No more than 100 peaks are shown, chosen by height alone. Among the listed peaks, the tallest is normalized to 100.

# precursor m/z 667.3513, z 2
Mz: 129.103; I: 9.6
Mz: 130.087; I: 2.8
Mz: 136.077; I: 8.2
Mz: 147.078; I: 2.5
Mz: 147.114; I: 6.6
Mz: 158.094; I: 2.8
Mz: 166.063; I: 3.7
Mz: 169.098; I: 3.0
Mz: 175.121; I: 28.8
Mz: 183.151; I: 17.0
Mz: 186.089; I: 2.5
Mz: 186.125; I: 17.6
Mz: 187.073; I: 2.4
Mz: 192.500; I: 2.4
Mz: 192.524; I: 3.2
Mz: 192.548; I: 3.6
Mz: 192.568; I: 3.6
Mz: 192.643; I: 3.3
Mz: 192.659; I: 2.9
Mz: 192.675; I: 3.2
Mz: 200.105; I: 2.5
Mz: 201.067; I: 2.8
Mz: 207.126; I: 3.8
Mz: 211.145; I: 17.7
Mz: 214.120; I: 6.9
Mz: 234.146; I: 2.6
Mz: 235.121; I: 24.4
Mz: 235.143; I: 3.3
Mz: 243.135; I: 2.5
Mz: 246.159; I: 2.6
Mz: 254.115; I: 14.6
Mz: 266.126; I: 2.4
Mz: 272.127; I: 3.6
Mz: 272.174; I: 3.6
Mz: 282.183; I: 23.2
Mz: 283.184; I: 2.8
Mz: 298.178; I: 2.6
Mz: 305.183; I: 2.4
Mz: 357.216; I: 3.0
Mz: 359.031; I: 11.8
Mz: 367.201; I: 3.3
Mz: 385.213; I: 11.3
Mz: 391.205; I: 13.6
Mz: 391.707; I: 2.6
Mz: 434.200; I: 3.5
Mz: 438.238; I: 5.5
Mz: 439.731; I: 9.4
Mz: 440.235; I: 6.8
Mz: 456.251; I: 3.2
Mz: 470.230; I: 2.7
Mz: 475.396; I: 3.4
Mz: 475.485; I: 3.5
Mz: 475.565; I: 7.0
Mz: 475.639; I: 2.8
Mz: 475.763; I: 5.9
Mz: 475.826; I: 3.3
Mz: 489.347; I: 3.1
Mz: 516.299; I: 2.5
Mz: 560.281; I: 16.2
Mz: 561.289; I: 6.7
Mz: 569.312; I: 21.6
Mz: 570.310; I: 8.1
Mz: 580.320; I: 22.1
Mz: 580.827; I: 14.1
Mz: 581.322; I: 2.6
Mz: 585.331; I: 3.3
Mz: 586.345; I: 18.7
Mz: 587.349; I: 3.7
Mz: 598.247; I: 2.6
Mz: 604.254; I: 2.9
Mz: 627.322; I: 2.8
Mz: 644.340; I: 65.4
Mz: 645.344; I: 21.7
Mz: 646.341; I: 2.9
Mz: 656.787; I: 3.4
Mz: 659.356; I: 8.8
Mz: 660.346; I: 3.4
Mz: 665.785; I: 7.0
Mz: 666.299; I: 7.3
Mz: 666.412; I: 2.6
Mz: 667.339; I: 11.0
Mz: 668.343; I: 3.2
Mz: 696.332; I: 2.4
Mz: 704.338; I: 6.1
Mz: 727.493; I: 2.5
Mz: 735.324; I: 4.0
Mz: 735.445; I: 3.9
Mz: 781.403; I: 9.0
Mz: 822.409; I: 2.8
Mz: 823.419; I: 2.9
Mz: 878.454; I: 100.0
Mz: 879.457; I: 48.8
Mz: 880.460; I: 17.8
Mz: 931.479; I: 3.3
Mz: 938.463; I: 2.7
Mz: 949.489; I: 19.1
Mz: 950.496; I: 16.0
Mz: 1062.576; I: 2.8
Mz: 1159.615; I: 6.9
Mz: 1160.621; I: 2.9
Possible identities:
- SSPLAPHPISGDR | 99%
PTMs: none
Error: +7.1 ppm
Explained intensity: 65%
Cleavages seen: 8 of 12
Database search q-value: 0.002
Protein match: Structure-specific endonuclease subunit SLX4 (SLX4, Q8IY92)
Taxon: Homo sapiens
Neutral mass: 1332.688 Da
Cleavage: one end was not made by the enzyme
Order taken from the database: P8-I9, S10-D12
Annotation: y1 175.12, y4 434.20, y6 644.34, y7 781.40, y7(2+) 391.21, y8 878.45, y8(2+) 439.73, y9 949.49, y10 1062.58, y11 1159.62, y11(2+) 580.32, b3 272.13, b4 385.21, b5 456.25, y1-NH3 158.09, y6-NH3 627.32, y9-H2O 931.48, b3-H2O 254.12, b4-H2O 367.20, b5-H2O 438.24, a2 147.08, a4 357.22, internal AP 169.10, internal PL-CO 183.15, internal PH-CO 207.13, internal PL 211.15, internal PH 235.12, internal PLA 282.18, internal SPL 298.18, internal PISGD 470.23, internal PLAPH 516.30, internal PLA iso1 283.18, y7(2+) iso1 391.71, y8(2+) iso1 440.24, y11(2+) iso1 580.83, y6 iso1 645.34, y8 iso1 879.46, y8 iso2 880.46, y9 iso1 950.50, y11 iso1 1160.62

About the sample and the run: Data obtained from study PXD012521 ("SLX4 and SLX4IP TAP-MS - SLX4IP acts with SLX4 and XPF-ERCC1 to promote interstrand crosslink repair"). Taxonomy: Homo sapiens. Conditions of this sample: strain: HEK293T; material: cells; treatment: mitomycin C; dose: 100 ng/ml; time: 24 h; extract: tandem affinity purification (streptavidin and S-protein beads). enzyme=trypsin. Tandem mass spectra were obtained on Q Exactive by means of HCD fragmentation.